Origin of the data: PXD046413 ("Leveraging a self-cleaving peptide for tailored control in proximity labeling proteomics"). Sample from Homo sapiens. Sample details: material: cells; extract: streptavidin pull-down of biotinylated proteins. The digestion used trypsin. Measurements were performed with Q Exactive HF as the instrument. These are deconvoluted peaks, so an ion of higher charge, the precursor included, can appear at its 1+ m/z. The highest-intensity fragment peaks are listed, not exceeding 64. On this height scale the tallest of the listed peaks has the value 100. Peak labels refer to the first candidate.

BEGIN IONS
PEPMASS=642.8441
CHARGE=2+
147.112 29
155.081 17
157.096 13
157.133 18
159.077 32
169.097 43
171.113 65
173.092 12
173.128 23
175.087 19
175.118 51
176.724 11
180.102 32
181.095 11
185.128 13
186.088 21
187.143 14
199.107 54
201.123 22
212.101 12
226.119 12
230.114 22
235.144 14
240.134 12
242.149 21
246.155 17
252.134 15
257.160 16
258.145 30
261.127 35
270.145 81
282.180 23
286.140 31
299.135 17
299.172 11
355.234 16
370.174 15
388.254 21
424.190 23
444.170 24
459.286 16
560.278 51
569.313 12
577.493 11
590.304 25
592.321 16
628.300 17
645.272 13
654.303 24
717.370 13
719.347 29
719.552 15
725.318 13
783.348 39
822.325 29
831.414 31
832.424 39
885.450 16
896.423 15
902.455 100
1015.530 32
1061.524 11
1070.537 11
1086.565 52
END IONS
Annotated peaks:
mz,ion
147.112,y1 +K
388.254,y3 +LQ
459.286,y4 +A
717.370,y6 +EE
831.414,y7 +N
902.455,y8 +A
1015.530,y9 +L
1086.565,y10 +A
592.321,y11++ +P
199.107,b2 +TP
270.145,b3 +A
257.160,y2-H2O
258.145,y2-NH3
181.095,b2-H2O
252.134,b3-H2O
171.113,a2
242.149,a3
282.180,int PAL
299.172,int LAN
444.170,int ANEE
Candidate: TPALANEEALQK
Est. probability: 99%
Elemental formula: C55H93N15O20
Calculated mass: 1283.6721 Da
Backbone bonds with an ion: 9 of 11
Protein: Mitochondrial fission regulator 1 (MTFR1, Q15390)
Observed mass: 1283.674 Da